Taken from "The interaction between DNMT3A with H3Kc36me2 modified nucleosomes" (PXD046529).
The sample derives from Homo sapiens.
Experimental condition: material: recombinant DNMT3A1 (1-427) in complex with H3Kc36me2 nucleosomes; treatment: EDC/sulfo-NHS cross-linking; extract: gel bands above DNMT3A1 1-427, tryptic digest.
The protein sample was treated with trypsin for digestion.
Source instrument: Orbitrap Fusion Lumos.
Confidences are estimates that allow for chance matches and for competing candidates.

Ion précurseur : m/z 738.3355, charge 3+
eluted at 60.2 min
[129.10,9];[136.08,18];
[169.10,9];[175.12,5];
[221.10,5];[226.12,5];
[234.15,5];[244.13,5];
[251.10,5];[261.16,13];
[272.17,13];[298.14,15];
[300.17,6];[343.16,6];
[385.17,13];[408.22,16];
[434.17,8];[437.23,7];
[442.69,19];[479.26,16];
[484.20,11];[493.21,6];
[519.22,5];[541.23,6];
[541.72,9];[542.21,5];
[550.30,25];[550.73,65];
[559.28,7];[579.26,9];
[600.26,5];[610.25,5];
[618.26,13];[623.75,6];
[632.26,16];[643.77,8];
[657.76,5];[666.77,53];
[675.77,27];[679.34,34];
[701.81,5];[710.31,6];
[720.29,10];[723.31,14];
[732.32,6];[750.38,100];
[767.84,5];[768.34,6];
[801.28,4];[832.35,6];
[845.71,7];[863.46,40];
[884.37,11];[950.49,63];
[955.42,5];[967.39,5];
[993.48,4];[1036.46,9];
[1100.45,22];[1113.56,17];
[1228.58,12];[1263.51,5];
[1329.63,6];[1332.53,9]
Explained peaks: [(750.38, "y7"), (550.73, "b9²⁺"), (950.49, "y9"), (666.77, "b11-H2O²⁺"), (863.46, "y8"), (679.34, "y6"), (675.77, "b11²⁺"), (550.30, "y5"), (1100.45, "b9"), (442.69, "b7²⁺"), (136.08, "Imm-Y"), (1113.56, "y10"), (408.22, "y3"), (632.26, "b10²⁺"), (479.26, "y4"), (723.31, "b12-H2O²⁺"), (261.16, "y2"), (385.17, "b6²⁺"), (272.17, "a2"), (1228.58, "y11"), (484.20, "b8-H2O²⁺"), (884.37, "b7"), (1332.53, "b11-H2O"), (541.72, "b9-H2O²⁺"), (129.10, "y1-H2O"), (434.17, "b7-NH3²⁺"), (437.23, "b3"), (1329.63, "y12"), (343.16, "internal-AEAA"), (732.32, "b12²⁺"), (832.35, "b14²⁺"), (768.34, "b13²⁺ iso1"), (493.21, "b8²⁺"), (623.75, "b10-NH3²⁺"), (300.17, "b2"), (767.84, "b13²⁺"), (542.21, "b9-NH3²⁺"), (244.13, "y2-NH3"), (1263.51, "b10"), (251.10, "internal-YS")]
Leading candidate: NK[Carbamidomethyl]HM[Oxidation]NADTDYSIAEAAFNK
Match confidence: 40%
Alternatives: [Carbamidomethyl]-NKHM[Oxidation]NADTDYSIAEAAFNK (prob. 25%); NKH[Carbamidomethyl]M[Oxidation]NADTDYSIAEAAFNK (prob. 10%)
Localization is not certain.
Precursor neutral mass: 2211.985 Da